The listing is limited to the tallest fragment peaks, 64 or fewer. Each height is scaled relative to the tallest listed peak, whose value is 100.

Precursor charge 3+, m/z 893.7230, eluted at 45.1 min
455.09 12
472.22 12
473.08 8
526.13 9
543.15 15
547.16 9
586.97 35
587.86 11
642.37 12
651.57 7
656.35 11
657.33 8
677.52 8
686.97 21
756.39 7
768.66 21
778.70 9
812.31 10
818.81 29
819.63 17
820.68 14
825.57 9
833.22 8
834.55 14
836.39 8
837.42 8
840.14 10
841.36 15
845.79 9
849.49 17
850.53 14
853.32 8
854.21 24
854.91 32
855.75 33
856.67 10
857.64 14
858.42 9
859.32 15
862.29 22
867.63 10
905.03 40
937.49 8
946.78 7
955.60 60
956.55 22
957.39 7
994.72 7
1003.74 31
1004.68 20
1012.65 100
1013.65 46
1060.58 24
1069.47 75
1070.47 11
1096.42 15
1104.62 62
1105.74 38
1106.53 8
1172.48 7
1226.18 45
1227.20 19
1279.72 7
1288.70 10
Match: NNY(ph)ALNTTATYAEPYRPIQY(ph)R
Certainty: 80%
Next best: NNY(ph)ALNTTATYAEPY(ph)RPIQYR (15%)
Localization is not certain.
From protein: Plakophilin-4 (PKP4, Q99569) | Species: Homo sapiens | Neutral mass: 2678.147 Da
Peaks accounted for for the leading candidate: 455.09 -> b3-NH3, 472.22 -> b3, 526.13 -> b4-NH3, 543.15 -> b4, 586.97 -> y8^2, 651.57 -> y9^2, 656.35 -> b5, 686.97 -> y10^2, 756.39 -> y5, 768.66 -> y11^2, 818.81 -> y12^2, 853.32 -> b7-H2O, 854.21 -> y13^2 or b7-NH3, 855.75 -> y20^3, 905.03 -> y14^2, 955.60 -> y15^2, 1012.65 -> y16^2, 1069.47 -> y17^2, 1104.62 -> y18^2, 1172.48 -> y8, 1226.18 -> y19^2

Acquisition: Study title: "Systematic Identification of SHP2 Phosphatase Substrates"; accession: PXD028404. The sample material stems from Homo sapiens. The sample: strain: HEK293 SHP2 knockout; material: cells; genotype: SHP2 C459S/D425A substrate-trapping mutant. Digestion enzyme: trypsin. Fragmentation: CID; instrument: LTQ Orbitrap Velos. Fragment tolerance: 0.5 m/z.